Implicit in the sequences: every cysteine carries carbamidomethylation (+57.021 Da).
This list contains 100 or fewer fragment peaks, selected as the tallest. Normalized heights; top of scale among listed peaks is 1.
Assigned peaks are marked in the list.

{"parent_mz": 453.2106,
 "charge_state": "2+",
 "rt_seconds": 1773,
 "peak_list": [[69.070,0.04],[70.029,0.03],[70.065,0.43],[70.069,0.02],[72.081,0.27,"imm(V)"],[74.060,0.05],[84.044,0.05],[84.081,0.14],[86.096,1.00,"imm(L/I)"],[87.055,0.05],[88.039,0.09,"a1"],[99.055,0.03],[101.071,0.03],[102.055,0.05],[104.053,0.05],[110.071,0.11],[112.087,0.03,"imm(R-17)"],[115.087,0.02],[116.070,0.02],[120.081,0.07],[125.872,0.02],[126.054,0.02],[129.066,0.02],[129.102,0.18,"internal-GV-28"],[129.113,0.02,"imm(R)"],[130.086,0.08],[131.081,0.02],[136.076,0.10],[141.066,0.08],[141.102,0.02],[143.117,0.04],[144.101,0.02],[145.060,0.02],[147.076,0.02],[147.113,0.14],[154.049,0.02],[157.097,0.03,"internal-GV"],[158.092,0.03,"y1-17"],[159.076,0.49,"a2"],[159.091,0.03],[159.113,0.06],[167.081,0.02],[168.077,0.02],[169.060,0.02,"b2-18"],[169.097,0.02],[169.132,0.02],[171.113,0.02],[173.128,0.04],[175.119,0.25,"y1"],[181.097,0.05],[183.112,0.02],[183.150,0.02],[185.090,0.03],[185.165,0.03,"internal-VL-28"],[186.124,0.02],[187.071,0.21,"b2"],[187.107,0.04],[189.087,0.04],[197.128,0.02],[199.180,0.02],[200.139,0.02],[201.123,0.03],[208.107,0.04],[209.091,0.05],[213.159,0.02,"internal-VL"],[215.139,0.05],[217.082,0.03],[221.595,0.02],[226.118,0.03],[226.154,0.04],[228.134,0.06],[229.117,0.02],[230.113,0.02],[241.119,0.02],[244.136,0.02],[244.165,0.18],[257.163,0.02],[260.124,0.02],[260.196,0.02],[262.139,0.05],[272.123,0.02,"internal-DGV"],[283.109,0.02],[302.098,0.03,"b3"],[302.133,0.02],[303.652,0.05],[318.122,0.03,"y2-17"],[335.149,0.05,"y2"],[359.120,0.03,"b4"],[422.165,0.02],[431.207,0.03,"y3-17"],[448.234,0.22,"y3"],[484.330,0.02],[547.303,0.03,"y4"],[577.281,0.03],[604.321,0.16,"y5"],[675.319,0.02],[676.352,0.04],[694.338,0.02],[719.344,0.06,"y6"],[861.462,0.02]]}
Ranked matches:
#1 DADGVLCR - very high, 99%
Elemental formula: C35H60N12O14S
Theoretical neutral mass: 904.4073 Da
Error: -0.7 ppm
Bonds covered: 6 of 7
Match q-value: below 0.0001
From protein: Coiled-coil domain-containing protein 106 (CCDC106, Q9BWC9)
Species: Homo sapiens
Precursor neutral mass: 904.407 Da

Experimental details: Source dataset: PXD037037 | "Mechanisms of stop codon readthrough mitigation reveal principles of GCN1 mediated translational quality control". Organisms in this study: Caenorhabditis elegans and Homo sapiens. Digestion enzyme: trypsin. Recorded with HCD fragmentation (instrument: Q Exactive HF).